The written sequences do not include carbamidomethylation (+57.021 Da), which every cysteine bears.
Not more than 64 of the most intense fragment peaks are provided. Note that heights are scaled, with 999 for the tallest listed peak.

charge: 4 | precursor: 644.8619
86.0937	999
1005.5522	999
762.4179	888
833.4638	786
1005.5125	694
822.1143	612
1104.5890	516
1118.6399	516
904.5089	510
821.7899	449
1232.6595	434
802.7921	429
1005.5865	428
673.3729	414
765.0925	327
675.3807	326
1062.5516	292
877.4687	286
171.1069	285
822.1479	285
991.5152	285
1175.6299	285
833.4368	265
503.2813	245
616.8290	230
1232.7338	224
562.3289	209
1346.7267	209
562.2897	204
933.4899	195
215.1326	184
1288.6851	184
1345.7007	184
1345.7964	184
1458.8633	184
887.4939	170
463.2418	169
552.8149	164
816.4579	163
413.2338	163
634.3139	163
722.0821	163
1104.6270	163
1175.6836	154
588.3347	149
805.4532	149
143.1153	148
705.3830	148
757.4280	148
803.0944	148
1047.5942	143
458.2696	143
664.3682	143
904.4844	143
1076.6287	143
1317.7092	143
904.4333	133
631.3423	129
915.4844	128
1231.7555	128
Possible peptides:
1. IGLETSLRYAIQLITAASLVCRK (confidence 0.98)
Mods: only the fixed ones
Share of listed intensity explained: 48%
Backbone bonds with an ion: 12 of 22
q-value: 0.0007
Protein: RuvB-like 2 (RUVBL2, Q9Y230)
Observed mass: 2575.418 Da
Residues whose order the peaks leave open: T5-A10, I11-Q12, S18-V20, C21-K23
Matched peaks:
ion	m/z
L/I immonium	86.0937
y9	1005.5522
y6	762.4179
y7	833.4638
b10	1104.5890
y10	1118.6399
y8	904.5089
y22^3	821.7899
y21^3	802.7921
b12^2	673.3729
y20^3	765.0925
y9^2	503.2813
y8-NH3	887.4939
y3	463.2418
b10^2	552.8149
b4	413.2338
y19^3	722.0821
a2	143.1153
int. TSLR	458.2696
b12-H2O^2	664.3682

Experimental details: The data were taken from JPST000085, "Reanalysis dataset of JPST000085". Derived from Homo sapiens. Proteolysis was carried out with trypsin. Analysis was carried out on TripleTOF 5600.